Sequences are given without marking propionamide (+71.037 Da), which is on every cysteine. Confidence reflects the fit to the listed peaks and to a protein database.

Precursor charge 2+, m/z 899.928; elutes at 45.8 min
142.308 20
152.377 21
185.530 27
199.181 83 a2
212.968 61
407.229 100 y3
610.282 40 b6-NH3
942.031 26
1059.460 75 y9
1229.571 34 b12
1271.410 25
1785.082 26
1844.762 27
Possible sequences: {"IIDNNGIDSEASYPYK": "60%", "another sequence or form": "40%"}

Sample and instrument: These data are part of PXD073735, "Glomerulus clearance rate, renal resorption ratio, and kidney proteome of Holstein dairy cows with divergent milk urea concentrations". The biological source of the sample is Bos taurus. The protease here was trypsin. The mass spectrometer used for acquisition was Q Exactive HF.